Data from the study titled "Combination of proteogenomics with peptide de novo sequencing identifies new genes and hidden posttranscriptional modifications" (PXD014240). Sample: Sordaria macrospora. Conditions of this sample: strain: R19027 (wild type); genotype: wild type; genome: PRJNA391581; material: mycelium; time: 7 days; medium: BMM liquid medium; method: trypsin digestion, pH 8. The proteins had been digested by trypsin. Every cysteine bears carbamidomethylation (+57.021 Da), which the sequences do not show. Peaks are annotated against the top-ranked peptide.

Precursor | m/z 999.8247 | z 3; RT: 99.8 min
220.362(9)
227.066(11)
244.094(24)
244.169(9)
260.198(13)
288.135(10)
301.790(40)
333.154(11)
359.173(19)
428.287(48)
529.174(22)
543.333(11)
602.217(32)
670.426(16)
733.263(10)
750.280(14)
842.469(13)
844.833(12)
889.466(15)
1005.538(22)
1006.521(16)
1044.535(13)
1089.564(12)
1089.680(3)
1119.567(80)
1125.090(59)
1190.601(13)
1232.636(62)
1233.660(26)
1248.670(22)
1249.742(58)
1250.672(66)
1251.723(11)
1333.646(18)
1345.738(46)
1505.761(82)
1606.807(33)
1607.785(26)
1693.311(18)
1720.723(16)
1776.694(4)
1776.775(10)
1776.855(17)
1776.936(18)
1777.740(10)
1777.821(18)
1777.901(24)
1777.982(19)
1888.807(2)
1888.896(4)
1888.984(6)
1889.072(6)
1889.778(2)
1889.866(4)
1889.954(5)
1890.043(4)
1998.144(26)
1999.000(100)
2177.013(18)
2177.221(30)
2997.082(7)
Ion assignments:
260.20 → y2
288.14 → internal GMV
333.15 → b3
359.17 → internal AGMV
428.29 → y4
602.22 → b6-NH3
670.43 → y6
733.26 → b7-NH3
750.28 → b7
842.47 → y8
1005.54 → y9
1119.57 → y10
1232.64 → y11
1345.74 → y12
1505.76 → y13
1606.81 → y14
1776.94 → y16
1890.04 → y17
Hits:
* GFQDGNMAGMVIGLTCILNYGDKNPALK 90%
Modified residues: only the fixed ones
Theoretical neutral mass: 2996.4558 Da
Mass error: -1.2 ppm
Cleavages seen: 14 of 27
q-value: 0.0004
From protein: Cytochrome b5 heme-binding domain-containing protein (SMACR_05553, A0A8S9A050)
Protein's organism: Sordaria macrospora